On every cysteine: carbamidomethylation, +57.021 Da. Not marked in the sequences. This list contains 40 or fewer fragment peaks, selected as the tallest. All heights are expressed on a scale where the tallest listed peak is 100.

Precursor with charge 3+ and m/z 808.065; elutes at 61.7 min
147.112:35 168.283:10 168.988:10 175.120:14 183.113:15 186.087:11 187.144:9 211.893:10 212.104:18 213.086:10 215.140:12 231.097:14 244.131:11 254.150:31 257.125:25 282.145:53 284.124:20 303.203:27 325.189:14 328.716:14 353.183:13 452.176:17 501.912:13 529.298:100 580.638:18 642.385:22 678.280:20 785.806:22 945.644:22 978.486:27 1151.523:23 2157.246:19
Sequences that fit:
* (-17.03)-QVAANPDEQAHGMTAIYLPEGVK [high, 90%]
Modified residues: cyclisation to pyroglutamate on the N-terminus; Chemical formula: C106H164N28O35S; Theoretical neutral mass: 2421.1635 Da; Bond coverage: 7 of 22; Protein: alanine--glyoxylate transaminase (MMYC01_208242, A0A175VRX9); Protein positions: 375-397; Observed mass: 2421.173 Da
Fragment annotation:
y1: 147.112
a2: 183.113
internal AN: 186.087
internal NP: 212.104
internal PD: 213.086
a3: 254.150
internal AAN: 257.125
b3: 282.145
internal PEG: 284.124
y3: 303.203
a4: 325.189
b4: 353.183
y5: 529.298
y6: 642.385
y18^2: 978.486

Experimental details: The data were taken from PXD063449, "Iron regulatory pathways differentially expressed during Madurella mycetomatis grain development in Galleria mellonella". Derived from Madurella mycetomatis. Experimental condition: strain: MM55; material: mycelia; treatment: iron limitation; time: 7 days; medium: iron-deplete yeast nitrogen base with glucose and glutamine, pH 6.5; extract: SDS lysate, FASP tryptic digest. Proteins were cut into peptides with trypsin. For these measurements the instrument was Q Exactive and fragmentation was done by HCD.